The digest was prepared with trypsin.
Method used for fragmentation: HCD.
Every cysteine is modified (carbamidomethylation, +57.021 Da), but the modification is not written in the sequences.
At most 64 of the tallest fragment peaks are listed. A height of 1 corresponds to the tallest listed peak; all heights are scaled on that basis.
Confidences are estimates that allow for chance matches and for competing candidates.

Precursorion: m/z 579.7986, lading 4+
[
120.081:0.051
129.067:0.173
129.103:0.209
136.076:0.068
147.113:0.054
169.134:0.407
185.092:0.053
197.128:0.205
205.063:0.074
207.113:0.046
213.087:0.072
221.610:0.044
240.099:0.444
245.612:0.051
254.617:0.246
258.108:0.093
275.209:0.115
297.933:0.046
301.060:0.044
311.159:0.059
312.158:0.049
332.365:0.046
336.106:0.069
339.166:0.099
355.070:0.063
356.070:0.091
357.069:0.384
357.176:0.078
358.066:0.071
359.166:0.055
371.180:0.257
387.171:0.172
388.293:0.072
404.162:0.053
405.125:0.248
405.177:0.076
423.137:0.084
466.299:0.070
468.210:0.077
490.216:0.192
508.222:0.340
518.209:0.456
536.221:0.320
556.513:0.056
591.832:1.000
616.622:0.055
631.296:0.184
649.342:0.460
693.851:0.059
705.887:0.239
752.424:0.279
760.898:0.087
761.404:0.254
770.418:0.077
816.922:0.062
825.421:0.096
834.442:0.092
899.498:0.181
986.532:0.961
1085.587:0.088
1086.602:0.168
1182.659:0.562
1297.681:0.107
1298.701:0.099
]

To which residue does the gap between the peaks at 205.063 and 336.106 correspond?
A difference of 131.043 is observed; it matches methionine (M), residue mass 131.040.

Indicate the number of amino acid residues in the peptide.
20 residues long.

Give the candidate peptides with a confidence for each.
M(ox)GMSIIEQLDPVSFSNYLKK
Estimated confidence: 0.95
Alternatives: none

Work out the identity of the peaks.
m/z 120.081: immonium F
m/z 129.103: y1-H2O
m/z 136.076: immonium Y
m/z 147.113: y1
m/z 169.134: internal-PV-CO
m/z 185.092: internal-DP-CO
m/z 197.128: internal-PV
m/z 205.063: b2
m/z 213.087: internal-DP
m/z 240.099: internal-EQ-H2O
m/z 258.108: internal-EQ
m/z 275.209: y2
m/z 312.158: internal-DPV
m/z 336.106: b3
m/z 357.176: internal-QLD
m/z 388.293: y3
m/z 405.125: b4-H2O
m/z 423.137: b4
m/z 518.209: b5-H2O
m/z 536.221: b5
m/z 591.832: y10(2+)
m/z 631.296: b6-H2O
m/z 649.342: y11(2+)
m/z 705.887: y12(2+)
m/z 752.424: y6
m/z 761.404: y13-NH3(2+)
m/z 825.421: y14-H2O(2+)
m/z 834.442: y14(2+)
m/z 899.498: y7
m/z 986.532: y8
m/z 1085.587: y9
m/z 1182.659: y10
m/z 1297.681: y11